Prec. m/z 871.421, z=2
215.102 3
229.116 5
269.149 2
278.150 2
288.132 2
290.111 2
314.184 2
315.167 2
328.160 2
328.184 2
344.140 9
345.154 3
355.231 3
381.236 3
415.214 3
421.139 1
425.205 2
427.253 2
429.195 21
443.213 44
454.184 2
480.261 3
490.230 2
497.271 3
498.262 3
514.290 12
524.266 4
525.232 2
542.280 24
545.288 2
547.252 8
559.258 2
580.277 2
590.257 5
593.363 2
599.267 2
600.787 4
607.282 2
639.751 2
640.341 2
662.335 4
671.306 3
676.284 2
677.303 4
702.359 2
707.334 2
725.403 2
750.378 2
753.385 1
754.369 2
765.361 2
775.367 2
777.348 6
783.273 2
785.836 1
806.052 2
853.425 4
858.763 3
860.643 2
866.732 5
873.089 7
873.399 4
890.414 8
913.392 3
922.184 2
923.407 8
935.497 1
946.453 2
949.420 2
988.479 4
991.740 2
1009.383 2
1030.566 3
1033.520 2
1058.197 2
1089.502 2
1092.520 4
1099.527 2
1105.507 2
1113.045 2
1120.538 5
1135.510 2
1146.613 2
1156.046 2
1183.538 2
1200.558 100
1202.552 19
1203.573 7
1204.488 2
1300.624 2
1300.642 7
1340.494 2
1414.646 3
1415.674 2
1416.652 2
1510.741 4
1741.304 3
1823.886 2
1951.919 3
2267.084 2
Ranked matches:
1) VDIDVPDVNVEGPDMK [almost certain, 99%]
Mods: none
Elemental formula: C74H120N18O28S
Theoretical neutral mass: 1740.8240 Da
Matched intensity: 45%
Bonds covered: 11 of 15
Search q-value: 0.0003
Species: Mus musculus
Order not shown by the fragments: V1-D2, P6-D7, P13-D14, M15-K16
Peak identities:
* 215.102 = b2
* 229.116 = internal-DI
* 278.150 = y2
* 328.184 = b3
* 425.205 = b4-18
* 443.213 = b4
* 490.230 = y4
* 524.266 = b5-18
* 542.280 = b5
* 547.252 = y5
* 600.787 = y11^2
* 676.284 = y6
* 754.369 = b7
* 775.367 = y7
* 853.425 = b8
* 988.479 = y9
* 1183.538 = y11-17
* 1200.558 = y11
* 1414.646 = y13

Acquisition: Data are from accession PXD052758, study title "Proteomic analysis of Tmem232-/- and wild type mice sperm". The biological material was derived from Mus musculus. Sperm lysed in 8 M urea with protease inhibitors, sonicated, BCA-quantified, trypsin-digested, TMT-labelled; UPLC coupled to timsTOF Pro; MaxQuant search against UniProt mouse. The sample: material: sperm from caudal epididymis; time: 8 weeks old; multiplexed genotypes: Tmem232 knockout and wild type. Proteolysis was carried out with trypsin. The mass spectrometer was timsTOF Pro. These are deconvoluted peaks, so an ion of higher charge, the precursor included, can appear at its 1+ m/z.